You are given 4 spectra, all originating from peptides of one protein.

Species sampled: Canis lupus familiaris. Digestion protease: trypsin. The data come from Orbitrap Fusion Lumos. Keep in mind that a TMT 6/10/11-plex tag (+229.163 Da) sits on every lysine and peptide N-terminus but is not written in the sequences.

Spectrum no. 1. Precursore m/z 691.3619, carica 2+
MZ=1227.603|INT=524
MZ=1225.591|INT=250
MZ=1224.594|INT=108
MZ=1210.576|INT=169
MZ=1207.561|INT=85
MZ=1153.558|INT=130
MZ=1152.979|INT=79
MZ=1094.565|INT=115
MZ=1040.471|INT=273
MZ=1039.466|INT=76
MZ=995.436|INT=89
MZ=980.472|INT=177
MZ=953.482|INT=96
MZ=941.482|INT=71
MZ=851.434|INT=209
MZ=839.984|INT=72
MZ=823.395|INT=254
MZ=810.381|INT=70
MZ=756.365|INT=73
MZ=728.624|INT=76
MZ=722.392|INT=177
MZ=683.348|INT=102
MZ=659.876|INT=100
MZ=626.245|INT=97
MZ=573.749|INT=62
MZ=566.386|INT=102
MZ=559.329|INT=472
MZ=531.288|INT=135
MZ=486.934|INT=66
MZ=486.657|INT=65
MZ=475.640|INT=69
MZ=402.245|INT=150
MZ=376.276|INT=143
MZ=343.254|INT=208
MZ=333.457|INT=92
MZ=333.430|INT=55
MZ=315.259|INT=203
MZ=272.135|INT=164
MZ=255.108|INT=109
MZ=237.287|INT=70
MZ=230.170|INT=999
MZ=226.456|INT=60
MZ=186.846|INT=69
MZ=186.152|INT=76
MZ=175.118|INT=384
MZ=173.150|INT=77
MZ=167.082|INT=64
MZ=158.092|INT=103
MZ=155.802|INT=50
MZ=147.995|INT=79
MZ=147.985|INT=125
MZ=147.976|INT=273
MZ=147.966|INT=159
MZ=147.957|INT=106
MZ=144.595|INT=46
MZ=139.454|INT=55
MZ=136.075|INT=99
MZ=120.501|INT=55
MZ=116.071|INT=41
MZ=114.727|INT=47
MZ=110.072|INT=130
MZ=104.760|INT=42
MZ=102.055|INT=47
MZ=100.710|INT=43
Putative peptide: ITDYEELNR (secure, 99%)
Interpreted peaks: 175.118 y1 | 402.245 y3 | 531.288 y4 | 823.395 y6 | 1039.466 y8 | 343.254 b1 | 559.329 b3 | 722.392 b4 | 851.434 b5 | 980.472 b6 | 158.092 y1-NH3 | 272.135 y2-NH3 | 315.259 a1 | 102.055 immonium E | 136.075 immonium Y | 230.170 whole tag

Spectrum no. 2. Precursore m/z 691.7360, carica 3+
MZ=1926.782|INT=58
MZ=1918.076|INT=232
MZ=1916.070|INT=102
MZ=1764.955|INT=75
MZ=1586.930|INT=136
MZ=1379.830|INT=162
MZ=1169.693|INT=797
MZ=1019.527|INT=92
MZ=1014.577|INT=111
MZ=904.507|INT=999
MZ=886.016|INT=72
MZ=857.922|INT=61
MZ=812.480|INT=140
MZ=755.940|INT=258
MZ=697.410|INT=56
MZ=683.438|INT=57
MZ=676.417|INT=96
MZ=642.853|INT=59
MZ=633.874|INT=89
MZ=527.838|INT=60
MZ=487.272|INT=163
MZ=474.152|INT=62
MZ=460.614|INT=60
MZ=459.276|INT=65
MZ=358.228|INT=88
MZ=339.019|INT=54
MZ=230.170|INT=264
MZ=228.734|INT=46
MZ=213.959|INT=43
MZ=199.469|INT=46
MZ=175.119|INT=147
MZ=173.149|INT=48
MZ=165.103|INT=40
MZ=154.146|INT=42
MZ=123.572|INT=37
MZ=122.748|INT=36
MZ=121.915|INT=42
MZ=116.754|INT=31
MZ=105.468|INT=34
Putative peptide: QEPIKDPLMLFQR (secure, 99%)
Interpreted peaks: 175.119 y1 | 904.507 y7 | 1019.527 y8 | 1586.930 y11 | 358.228 b1 | 487.272 b2 | 697.410 b4 | 527.838 b5++ | 1169.693 b6 | 633.874 b7++ | 1379.830 b8 | 755.940 b9++ | 812.480 b10++ | 886.016 b11++ | 459.276 a2 | 230.170 whole tag

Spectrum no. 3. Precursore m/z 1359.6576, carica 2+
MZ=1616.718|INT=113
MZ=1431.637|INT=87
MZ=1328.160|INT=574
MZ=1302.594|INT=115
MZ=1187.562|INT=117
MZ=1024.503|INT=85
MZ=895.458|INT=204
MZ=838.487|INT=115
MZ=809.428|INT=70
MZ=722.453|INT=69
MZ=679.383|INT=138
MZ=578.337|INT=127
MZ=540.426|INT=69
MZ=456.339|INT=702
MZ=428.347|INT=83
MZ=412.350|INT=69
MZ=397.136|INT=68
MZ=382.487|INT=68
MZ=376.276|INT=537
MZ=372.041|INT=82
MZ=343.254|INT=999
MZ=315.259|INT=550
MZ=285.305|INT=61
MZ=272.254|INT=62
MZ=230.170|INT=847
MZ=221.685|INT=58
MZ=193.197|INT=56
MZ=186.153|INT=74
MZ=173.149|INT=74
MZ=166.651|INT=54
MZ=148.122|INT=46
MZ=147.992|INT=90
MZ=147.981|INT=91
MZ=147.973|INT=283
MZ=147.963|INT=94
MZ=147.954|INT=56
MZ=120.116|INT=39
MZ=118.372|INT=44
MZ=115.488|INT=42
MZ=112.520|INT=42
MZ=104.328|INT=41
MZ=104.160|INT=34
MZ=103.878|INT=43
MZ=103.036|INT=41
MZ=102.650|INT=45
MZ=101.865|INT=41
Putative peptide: ILPM[Oxidation]SDSLGEQDYESETSDK (secure, 99%)
Interpreted peaks: 376.276 y1 | 578.337 y3 | 679.383 y4 | 895.458 y6 | 1024.503 y7 | 1187.562 y8 | 1302.594 y9 | 1616.718 y12 | 343.254 b1 | 456.339 b2 | 838.487 b6-CH4SO | 315.259 a1 | 428.347 a2 | 230.170 whole tag

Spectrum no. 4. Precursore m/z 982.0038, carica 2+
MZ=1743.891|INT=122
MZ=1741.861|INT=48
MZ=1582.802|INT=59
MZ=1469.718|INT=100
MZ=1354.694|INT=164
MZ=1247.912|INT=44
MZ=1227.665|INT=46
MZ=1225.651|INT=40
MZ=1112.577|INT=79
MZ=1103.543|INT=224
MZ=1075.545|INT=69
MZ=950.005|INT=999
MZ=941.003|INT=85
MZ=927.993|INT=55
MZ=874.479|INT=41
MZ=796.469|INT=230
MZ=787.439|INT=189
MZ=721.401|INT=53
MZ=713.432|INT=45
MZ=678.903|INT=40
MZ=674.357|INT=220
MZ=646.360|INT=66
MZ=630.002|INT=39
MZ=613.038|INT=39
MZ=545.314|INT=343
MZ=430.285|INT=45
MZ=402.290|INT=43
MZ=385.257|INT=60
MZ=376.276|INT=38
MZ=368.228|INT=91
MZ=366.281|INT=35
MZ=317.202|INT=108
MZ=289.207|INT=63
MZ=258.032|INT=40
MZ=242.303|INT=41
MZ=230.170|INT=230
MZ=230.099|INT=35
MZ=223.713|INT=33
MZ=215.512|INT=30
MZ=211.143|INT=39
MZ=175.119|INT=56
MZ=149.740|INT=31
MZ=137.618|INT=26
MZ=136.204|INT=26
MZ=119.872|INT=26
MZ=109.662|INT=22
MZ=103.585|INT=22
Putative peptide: SLDEISNDM[Oxidation]SQLPIR (secure, 99%)
Interpreted peaks: 175.119 y1 | 385.257 y3 | 713.432 y6 | 317.202 b1 | 430.285 b2 | 545.314 b3 | 674.357 b4 | 787.439 b5 | 874.479 b6 | 1103.543 b8 | 368.228 y3-NH3 | 796.469 y7-CH4SO | 1112.577 y10-CH4SO | 1225.651 y11-CH4SO | 1354.694 y12-CH4SO | 1469.718 y13-CH4SO | 1582.802 y14-CH4SO | 289.207 a1 | 402.290 a2 | 646.360 a4 | 1075.545 a8 | 950.005 precursor-CH4SO++ | 230.170 whole tag

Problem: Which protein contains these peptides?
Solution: Caspase-8 (CASP8, Q38JA9).

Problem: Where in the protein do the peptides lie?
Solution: QEPIKDPLMLFQR (35-47), ITDYEELNR (175-183), SLDEISNDMSQLPIR (192-206), ILPMSDSLGEQDYESETSDK (212-231).

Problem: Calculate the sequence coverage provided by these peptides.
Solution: That is 57 of 486 residues, so 12%.